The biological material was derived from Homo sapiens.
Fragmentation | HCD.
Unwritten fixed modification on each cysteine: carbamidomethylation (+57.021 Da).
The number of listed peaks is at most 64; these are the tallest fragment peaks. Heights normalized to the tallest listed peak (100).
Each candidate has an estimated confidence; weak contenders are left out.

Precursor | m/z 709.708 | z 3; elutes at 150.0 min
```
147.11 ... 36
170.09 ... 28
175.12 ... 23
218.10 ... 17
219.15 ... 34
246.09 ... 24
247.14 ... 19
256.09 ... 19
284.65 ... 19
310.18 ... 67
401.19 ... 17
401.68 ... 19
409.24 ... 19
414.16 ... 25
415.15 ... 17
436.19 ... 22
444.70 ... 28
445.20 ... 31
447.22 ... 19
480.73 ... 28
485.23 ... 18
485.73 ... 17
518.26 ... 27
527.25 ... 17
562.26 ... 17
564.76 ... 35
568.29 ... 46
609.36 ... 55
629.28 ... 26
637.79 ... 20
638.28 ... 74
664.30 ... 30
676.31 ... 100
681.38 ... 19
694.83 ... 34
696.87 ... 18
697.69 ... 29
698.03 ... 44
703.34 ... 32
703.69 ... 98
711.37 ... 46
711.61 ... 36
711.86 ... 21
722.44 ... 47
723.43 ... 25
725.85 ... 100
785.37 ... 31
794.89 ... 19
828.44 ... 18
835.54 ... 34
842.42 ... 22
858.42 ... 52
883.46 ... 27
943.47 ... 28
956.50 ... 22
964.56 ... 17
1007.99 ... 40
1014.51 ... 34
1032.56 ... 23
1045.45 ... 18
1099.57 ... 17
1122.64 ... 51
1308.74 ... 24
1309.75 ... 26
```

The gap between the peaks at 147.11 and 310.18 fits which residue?
A difference of 163.07 is observed; it matches tyrosine (Y), residue mass 163.06.

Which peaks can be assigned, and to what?
703.69 is parent-H2O^3, 638.28 is b12-NH3^2, 310.18 is y2, 609.36 is y5, 1122.64 is y10, 722.44 is y6, 147.11 is y1, 835.54 is y7, 694.83 is b13-NH3^2, 703.34 is b13^2, 445.20 is b8-NH3^2, 664.30 is b6-H2O, 444.70 is b8-H2O^2, 1309.75 is y12+i, 414.16 is b4-H2O, 1308.74 is y12, 956.50 is y17^2, 637.79 is b12-H2O^2, 794.89 is b15-NH3^2, 409.24 is y3, 401.68 is b7-NH3^2, 401.19 is b7-H2O^2, 527.25 is b5-H2O, 964.56 is y8, 415.15 is b4-NH3

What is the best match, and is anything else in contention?
- QSTDLHHSVGTELLSLVYK [very high]